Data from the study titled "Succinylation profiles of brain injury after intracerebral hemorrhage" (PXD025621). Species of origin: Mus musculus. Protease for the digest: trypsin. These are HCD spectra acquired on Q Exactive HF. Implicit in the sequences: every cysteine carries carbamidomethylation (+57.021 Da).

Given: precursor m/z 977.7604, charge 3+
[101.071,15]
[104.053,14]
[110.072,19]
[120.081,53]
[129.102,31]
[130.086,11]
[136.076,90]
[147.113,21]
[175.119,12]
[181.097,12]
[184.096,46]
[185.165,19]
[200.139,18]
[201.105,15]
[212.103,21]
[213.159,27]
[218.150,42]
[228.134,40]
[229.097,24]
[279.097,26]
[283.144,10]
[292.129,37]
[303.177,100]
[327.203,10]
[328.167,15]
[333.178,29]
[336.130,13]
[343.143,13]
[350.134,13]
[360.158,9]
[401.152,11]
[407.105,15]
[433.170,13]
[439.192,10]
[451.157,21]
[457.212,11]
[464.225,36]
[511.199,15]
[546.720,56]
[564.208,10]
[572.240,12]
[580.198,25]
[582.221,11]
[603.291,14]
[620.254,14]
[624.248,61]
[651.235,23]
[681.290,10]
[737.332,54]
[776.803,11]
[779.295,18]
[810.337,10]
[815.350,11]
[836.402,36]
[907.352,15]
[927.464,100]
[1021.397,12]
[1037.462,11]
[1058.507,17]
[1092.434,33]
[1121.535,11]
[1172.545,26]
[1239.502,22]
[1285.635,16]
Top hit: YDATMVEINPMVEDSDGK[Succinyl]VLCMDAK
Assignment confidence: 99%
Modified residues: succinylation on K18
Molecular formula: C122H195N29O46S4
Monoisotopic mass: 2930.2694 Da
Explained intensity: 38%
Bond coverage: 13 of 24
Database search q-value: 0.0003
Taxon: Mus musculus
Order taken from the database: Y1-D2, T4-M5, I8-N9, P10-D16, G17-K18, C21-M22
Peak labels: immonium M = 104.053, y1-H2O = 129.102, y1-NH3 = 130.086, immonium Y = 136.076, y1 = 147.113, y2-H2O = 200.139, y2 = 218.150, b2 = 279.097, int PMV = 328.167, y3 = 333.178, int NPM = 343.143, b3 = 350.134, int MVE = 360.158, int CMD = 407.105, b4-H2O = 433.170, int PMVE = 457.212, b5-H2O = 564.208, int PMVED = 572.240, b5 = 582.221, y5 = 624.248, b6 = 681.290, y6 = 737.332, b7 = 810.337, y7 = 836.402, b9 = 1037.462, y9 = 1121.535